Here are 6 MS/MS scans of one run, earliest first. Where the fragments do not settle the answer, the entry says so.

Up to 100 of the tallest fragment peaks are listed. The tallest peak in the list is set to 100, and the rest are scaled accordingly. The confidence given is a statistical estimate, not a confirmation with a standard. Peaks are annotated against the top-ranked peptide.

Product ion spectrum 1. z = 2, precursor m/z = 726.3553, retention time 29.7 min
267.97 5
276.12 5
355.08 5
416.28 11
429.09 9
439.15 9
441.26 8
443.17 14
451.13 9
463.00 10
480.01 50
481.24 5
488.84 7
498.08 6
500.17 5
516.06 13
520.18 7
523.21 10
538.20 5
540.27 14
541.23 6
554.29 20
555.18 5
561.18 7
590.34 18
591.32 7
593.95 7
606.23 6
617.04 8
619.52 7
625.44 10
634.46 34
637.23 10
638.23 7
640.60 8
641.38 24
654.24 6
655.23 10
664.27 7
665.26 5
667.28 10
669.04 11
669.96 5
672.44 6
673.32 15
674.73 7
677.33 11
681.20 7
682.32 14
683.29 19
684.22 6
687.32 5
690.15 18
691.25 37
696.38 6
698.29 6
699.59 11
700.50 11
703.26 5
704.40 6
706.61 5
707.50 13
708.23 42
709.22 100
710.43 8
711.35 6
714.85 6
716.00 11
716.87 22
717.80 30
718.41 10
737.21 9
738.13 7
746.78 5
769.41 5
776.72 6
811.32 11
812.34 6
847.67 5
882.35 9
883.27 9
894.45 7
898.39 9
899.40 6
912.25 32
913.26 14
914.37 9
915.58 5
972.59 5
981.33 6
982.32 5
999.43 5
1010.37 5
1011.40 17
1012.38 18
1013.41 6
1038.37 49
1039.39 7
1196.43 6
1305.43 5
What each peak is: 276.12 -> y2 +EK, 439.15 -> y3 +Y, 554.29 -> y4 +N(+0.98), 683.29 -> y5 +E, 811.32 -> y6 +Q, 912.25 -> y7 +T, 1011.40 -> y8 +V, 1196.43 -> y10 +GQ, 634.46 -> y11^2 +A, 691.25 -> y12^2 +L, 441.26 -> b5, 540.27 -> b6 +V, 641.38 -> b7 +T, 769.41 -> b8 +Q, 898.39 -> b9 +E, 894.45 -> y7-H2O, 625.44 -> y11-H2O^2, 523.21 -> b6-NH3, 541.23 -> b6 isotope, 555.18 -> y4 isotope, 684.22 -> y5 isotope, 812.34 -> y6 isotope, 899.40 -> b9 isotope, 913.26 -> y7 isotope
Proposed peptides:
* ALAGQVTQEN(+0.98)YEK, 95%
Theoretical neutral mass: 1450.6940 Da

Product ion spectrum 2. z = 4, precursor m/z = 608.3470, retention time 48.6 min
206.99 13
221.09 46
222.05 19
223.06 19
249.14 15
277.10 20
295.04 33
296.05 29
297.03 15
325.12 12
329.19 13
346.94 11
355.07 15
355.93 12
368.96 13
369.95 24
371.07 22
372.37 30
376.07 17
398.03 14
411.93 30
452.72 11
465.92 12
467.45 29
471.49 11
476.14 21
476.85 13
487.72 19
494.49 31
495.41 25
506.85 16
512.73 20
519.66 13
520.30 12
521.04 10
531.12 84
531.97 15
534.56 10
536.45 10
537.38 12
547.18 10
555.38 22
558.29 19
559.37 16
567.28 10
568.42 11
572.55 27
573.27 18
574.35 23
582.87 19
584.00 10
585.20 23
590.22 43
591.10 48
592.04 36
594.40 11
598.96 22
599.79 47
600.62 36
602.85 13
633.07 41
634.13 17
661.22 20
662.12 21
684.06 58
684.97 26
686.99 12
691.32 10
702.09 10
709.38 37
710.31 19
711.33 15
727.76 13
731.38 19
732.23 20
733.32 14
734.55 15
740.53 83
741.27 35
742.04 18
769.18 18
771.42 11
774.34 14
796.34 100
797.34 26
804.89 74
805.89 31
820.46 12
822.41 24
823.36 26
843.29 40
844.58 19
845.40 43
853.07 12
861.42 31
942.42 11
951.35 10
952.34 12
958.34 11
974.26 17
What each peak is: 558.29 -> y4, 372.37 -> y6^2 +GK, 684.06 -> y12^2, 740.53 -> y13^2 +L, 804.89 -> y14^2 +E, 861.42 -> y15^2 +I, 709.38 -> b7, 822.41 -> b8 +I, 411.93 -> b8^2, 844.58 -> b16^2, 710.31 -> b7 isotope
Proposed peptides:
* GTLRPLAIELTRPPGN(+0.98)GKPQWK, 80%
* other, 20%

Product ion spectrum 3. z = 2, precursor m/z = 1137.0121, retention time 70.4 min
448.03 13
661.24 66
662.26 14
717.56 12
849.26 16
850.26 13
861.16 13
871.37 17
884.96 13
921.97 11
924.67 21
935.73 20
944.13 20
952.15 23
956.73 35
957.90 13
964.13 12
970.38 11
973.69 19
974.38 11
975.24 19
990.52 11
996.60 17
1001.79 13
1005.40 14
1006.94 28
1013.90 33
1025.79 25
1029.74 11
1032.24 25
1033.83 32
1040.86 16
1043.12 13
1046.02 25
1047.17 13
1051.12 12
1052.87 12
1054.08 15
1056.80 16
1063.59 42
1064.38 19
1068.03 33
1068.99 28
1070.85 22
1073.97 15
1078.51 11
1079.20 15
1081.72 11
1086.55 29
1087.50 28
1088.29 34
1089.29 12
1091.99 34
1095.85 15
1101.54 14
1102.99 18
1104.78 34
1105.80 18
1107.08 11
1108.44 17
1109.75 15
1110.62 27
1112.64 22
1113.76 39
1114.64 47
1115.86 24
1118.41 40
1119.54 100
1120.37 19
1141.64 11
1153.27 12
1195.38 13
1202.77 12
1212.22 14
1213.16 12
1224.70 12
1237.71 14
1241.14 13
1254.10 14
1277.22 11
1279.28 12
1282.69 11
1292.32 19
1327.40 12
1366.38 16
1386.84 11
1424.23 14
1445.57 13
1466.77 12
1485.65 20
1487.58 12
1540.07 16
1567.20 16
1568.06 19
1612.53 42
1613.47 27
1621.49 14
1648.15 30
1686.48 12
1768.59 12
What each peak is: 1032.24 -> y9, 1195.38 -> y10 +Y, 1612.53 -> y14, 448.03 -> b4, 661.24 -> b6 +NV, 849.26 -> b8 +ST, 964.13 -> b9 +N(+0.98), 1078.51 -> b10 +N, 1768.59 -> b16, 662.26 -> b6 isotope, 1613.47 -> y14 isotope
Proposed peptides:
* VNYANVSTN(+0.98)NYALDEVEEVE, 35%
* other, 65%

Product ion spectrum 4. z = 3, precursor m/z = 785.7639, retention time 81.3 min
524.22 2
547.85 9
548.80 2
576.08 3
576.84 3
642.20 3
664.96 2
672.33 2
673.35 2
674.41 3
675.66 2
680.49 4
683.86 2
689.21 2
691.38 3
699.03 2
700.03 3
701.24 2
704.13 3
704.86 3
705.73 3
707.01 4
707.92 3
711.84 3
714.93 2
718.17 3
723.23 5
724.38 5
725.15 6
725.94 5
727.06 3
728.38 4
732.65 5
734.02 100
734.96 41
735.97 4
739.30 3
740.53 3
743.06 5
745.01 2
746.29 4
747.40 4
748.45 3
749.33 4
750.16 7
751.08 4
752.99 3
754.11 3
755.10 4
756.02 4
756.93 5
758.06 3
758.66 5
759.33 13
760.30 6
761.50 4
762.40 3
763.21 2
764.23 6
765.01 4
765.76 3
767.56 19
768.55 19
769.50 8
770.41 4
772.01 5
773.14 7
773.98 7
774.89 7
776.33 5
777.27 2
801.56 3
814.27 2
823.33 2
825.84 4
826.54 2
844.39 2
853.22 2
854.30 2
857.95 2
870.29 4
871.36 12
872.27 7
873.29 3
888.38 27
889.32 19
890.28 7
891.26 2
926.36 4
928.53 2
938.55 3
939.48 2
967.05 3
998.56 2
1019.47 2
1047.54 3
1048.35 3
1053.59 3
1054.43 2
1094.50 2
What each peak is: -
Proposed peptides: unidentified

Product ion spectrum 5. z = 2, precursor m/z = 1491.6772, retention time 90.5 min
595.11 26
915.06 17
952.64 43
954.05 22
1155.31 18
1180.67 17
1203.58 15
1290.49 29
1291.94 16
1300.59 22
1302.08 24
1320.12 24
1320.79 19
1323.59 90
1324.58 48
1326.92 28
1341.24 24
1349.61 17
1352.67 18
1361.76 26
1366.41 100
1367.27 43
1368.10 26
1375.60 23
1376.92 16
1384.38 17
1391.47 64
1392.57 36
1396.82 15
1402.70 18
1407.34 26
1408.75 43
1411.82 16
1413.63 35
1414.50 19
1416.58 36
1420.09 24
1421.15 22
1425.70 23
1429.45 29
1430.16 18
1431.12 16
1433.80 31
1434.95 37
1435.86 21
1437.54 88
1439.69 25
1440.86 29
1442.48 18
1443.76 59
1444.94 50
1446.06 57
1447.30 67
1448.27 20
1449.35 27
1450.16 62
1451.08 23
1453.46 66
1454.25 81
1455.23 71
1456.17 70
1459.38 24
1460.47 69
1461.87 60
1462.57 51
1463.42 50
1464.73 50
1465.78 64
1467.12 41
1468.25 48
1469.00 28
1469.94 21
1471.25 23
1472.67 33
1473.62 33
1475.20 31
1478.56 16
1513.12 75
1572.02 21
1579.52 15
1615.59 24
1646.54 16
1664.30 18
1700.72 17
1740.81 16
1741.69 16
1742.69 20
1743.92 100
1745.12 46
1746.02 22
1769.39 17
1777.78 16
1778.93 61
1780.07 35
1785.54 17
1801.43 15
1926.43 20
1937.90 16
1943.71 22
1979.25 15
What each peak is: 595.11 -> y5, 1391.47 -> y12, 1478.56 -> y13 +S, 1778.93 -> y15 +NW, 1384.38 -> y24^2, 1434.95 -> y25^2 +T, 1203.58 -> b11, 1300.59 -> b12-NH3, 1392.57 -> y12 isotope, 1780.07 -> y15 isotope
Proposed peptides:
* LTEGPWTDTMANWSPDGEWIVFASDR at M+1, 60%
* other, 40%

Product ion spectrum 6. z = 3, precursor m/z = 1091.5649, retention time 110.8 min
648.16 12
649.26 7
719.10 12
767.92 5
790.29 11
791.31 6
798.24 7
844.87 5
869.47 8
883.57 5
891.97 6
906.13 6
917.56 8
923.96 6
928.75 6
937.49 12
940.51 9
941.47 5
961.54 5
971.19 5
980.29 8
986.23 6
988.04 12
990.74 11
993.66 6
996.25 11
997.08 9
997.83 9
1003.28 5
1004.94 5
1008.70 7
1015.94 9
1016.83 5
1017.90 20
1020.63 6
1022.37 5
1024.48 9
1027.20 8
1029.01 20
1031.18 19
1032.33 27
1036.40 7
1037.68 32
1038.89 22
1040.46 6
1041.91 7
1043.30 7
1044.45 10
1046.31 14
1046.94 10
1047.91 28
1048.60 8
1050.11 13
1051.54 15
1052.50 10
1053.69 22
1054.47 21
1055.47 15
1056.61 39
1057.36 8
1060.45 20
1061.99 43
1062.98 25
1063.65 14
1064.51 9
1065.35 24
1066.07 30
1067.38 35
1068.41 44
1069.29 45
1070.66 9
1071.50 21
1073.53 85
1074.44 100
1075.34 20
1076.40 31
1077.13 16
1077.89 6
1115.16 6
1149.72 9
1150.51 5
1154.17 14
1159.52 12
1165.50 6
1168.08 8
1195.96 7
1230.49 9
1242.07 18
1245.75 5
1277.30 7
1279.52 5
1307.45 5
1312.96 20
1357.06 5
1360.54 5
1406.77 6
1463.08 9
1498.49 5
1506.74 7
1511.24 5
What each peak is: 648.16 -> y5, 790.29 -> y7 +AA, 937.49 -> y8 +F, 1008.70 -> y9 +A, 1279.52 -> y12 +IAS, 1060.45 -> y20^2, 1051.54 -> b12, 961.54 -> b20^2, 1053.69 -> b22^2 +AI, 1168.08 -> b25^2 +ASA, 1277.30 -> b27^2 +FA, 1312.96 -> b28^2 +A, 791.31 -> y7 isotope, 1052.50 -> b12 isotope
Proposed peptides:
* GVAVAGVDGEPVTLTEPISEAIASAFAAWLSDK at M+1, 65%
* GVAVAGVEGEPVTLTEPVSEAIASAFAAWLSDK at M+1, 15%
* other, 20%
Different peptides fit this precursor.

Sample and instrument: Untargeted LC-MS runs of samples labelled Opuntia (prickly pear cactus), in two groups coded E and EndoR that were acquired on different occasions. Proteolysis was carried out with trypsin. Fragmentation technique: CID. Expect fragment mass errors of up to 0.5 m/z.